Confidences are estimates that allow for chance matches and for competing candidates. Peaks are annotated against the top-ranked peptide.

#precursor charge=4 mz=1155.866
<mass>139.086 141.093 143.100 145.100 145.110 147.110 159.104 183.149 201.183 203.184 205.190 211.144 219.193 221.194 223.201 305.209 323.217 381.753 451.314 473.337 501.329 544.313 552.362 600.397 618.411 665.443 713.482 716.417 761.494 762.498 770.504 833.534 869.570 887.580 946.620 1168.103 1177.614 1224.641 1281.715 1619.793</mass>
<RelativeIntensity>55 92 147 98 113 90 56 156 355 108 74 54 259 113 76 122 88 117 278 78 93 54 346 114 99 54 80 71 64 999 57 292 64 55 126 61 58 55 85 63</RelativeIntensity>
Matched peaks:
451.314  y1
552.362  y2
665.443  y3
762.498  y4
381.753  y4^2+
833.534  y5
946.620  y6
618.411  b3
887.580  b6
501.329  b2-H2O
600.397  b3-H2O
713.482  b4-H2O
770.504  b5-H2O
869.570  b6-H2O
183.149  int(PI-CO)
211.144  int(PI)
716.417  int(DPAK[+304.2054])
305.209  cleaved tag
Candidates:
  [+304.2054]-TIVLGVNDNEYDPAK[+304.2054]DLIVSNASC[+57.0215]TTNC[+57.0215]LAPITK[+304.2054] isolated at M+1	0.25
  [+304.2054]-TIVLGVNDN[+0.9840]EYDPAK[+304.2054]DLIVSNASC[+57.0215]TTNC[+57.0215]LAPITK[+304.2054]	0.20
  [+304.2054]-TIVLGVN[+0.9840]DNEYDPAK[+304.2054]DLIVSNASC[+57.0215]TTNC[+57.0215]LAPITK[+304.2054]	0.10

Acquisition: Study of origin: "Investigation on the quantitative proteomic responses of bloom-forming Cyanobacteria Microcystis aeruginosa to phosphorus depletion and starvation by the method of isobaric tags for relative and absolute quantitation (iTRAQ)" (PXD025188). Species sampled: Microcystis aeruginosa. The digest was prepared with trypsin. MS2 spectra: HCD, acquired on Q Exactive HF.